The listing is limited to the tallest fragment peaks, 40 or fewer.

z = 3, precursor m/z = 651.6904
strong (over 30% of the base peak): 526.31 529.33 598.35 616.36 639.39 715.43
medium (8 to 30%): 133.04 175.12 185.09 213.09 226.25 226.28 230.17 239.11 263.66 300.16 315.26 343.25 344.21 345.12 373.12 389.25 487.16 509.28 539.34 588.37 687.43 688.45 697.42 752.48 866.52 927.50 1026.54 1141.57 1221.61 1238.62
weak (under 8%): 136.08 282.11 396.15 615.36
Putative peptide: (+229.16)-LWSVPDC(+57.02)NLLHTLR
Match confidence: 99%
PTMs: a TMT 6/10/11-plex tag on the N-terminus and carbamidomethylation on C7 | Chemical formula: C85[13C]4H142N23[15N]O23S | Backbone bonds with an ion: 12 of 13 | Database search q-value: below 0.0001 | Taxon: Homo sapiens | Measured neutral mass: 1952.049 Da | Residues the ladder does not order: T12-L13
Peak labels: 175.12: y1+ | 389.25: y3+ | 526.31: y4+ | 263.66: y4++ | 639.39: y5+ | 752.48: y6+ | 866.52: y7+ | 1026.54: y8+ | 1141.57: y9+ | 1238.62: y10+ | 343.25: b1+ | 529.33: b2+ | 616.36: b3+ | 715.43: b4+ | 927.50: b6+ | 509.28: y4-NH3+ | 1221.61: y10-NH3+ | 598.35: b3-H2O+ | 697.42: b4-H2O+ | 315.26: a1+ | 588.37: a3+ | 687.43: a4+ | 185.09: int. PD-CO | 213.09: int. PD | 239.11: int. HT | 373.12: int. PDC(+57.02) | 487.16: int. PDC(+57.02)N | 133.04: imm. C(cam) | 230.17: intact tag

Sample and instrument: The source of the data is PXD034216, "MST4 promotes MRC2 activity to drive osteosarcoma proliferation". Taxon: Homo sapiens. Recorded for this sample: strain: SaOS-2; material: osteosarcoma cells; tmt mix: MST4 overexpression and empty vector control, three replicates each. Protease: trypsin. Which instrument and fragmentation? Orbitrap Fusion and HCD.